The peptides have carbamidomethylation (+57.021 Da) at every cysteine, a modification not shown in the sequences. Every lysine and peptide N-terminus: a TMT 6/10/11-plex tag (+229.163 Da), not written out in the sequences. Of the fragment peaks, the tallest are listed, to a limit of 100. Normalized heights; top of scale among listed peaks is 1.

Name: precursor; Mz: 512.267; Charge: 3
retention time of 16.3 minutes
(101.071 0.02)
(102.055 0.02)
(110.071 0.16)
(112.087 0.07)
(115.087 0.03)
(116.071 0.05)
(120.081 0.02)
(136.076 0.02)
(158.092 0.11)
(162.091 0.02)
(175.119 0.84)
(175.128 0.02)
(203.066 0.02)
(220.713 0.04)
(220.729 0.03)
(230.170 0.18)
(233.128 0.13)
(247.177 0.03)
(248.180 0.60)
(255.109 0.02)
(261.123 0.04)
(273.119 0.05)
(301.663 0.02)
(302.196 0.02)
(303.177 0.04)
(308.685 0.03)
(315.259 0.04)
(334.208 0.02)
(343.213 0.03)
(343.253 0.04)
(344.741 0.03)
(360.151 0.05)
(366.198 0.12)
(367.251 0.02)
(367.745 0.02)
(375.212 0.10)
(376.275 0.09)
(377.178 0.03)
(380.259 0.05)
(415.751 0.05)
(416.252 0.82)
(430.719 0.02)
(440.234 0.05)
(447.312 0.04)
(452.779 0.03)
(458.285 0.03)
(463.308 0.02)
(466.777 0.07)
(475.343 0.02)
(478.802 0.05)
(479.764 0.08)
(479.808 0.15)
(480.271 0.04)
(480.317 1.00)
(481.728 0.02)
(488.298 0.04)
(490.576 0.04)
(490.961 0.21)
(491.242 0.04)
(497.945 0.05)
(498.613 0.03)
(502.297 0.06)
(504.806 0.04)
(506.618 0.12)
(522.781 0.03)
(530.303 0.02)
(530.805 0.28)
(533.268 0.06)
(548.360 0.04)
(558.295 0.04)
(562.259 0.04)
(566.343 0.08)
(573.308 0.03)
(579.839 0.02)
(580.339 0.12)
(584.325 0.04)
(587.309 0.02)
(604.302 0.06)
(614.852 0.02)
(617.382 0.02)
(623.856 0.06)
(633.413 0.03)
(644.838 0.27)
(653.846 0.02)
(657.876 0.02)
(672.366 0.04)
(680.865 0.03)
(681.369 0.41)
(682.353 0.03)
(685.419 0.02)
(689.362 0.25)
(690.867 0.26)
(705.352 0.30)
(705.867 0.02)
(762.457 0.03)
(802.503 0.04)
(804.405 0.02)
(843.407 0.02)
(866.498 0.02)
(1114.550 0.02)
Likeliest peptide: RTEDELAAMNR
How sure: 90%
PTMs: only the fixed ones
Molecular formula: C59[13C]4H108N19[15N]O22S
Intensity explained: 17%
Bonds covered: 6 of 10
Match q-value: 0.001
Order not shown by the fragments: R1-E3, L6-A7, M9-N10
Annotation: 175.119 [y1+] | 491.242 [y4+] | 804.405 [y7+] | 308.685 [b3++] | 366.198 [b4++] | 430.719 [b5++] | 522.781 [b7++] | 558.295 [b8++] | 158.092 [y1-NH3+] | 843.407 [b5-NH3+] | 102.055 [imm. E] | 112.087 [imm. R-NH3] | 230.170 [intact tag]

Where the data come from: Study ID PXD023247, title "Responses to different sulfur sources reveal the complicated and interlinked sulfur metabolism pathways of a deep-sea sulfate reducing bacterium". The sample material stems from Oceanidesulfovibrio marinus. Recorded for this sample: run type: fraction series; strain: CS1; material: cells. Proteins were proteolysed with trypsin. The instrument was Q Exactive Plus, and the fragmentation method was HCD.